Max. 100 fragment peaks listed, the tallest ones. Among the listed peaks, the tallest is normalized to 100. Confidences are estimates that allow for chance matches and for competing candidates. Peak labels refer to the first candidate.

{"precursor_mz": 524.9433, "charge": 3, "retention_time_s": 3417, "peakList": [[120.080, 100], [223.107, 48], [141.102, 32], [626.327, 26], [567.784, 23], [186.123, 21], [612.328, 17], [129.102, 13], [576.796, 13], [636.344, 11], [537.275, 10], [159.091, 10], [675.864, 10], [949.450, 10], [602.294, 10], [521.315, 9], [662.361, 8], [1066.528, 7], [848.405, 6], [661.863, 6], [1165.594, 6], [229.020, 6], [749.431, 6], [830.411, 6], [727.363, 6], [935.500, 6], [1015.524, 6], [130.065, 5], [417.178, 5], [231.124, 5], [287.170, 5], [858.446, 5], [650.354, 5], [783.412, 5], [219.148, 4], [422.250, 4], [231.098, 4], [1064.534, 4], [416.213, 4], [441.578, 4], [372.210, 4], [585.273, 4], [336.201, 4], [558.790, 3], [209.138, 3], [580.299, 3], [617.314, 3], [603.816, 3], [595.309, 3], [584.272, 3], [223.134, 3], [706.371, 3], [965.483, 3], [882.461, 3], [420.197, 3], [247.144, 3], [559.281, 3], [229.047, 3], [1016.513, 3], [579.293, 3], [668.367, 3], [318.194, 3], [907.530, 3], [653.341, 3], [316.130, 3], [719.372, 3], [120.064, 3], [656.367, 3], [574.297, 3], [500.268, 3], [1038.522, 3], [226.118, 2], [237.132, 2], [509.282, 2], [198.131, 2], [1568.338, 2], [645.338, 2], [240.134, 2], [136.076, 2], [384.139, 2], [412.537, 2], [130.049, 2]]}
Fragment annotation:
| m/z | ion |
|---|---|
| 120.080 | immonium F |
| 159.091 | immonium W |
| 186.123 | b1 |
| 209.138 | internal HV-CO |
| 219.148 | internal VF-CO |
| 223.107 | y2 |
| 231.098 | internal TE |
| 237.132 | internal HV |
| 247.144 | internal VF |
| 287.170 | b2 |
| 316.130 | internal EW |
| 336.201 | internal HVV |
| 372.210 | y7^2 |
| 416.213 | b3 |
| 417.178 | internal TEW |
| 422.250 | internal GKHV |
| 567.784 | b9-H2O^2 |
| 574.297 | a4 |
| 576.796 | b9^2 |
| 584.272 | b4-H2O |
| 585.273 | b4-NH3 |
| 602.294 | b4 |
| 617.314 | b10-H2O^2 |
| 626.327 | b10^2 |
| 675.864 | b11^2 |
| 830.411 | b6 |
| 858.446 | y8 |
| 1015.524 | b8 |
Sequence: (+57.02)-KTEWLDGKHVVFG 55%; K(+57.02)TEWLDGKHVVFG 30%
The site of the modification is ambiguous.
Source protein: Peptidyl-prolyl cis-trans isomerase A (PPIA, P62937)
Residues: 118-130
Taxon: Homo sapiens
Neutral mass: 1571.808 Da

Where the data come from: The analysed material came from Homo sapiens. Experimental condition: material: frontal cortex; clinical group: Alzheimer's disease. Cleaved with Lys-N. Spectra were recorded on Orbitrap Eclipse using HCD fragmentation.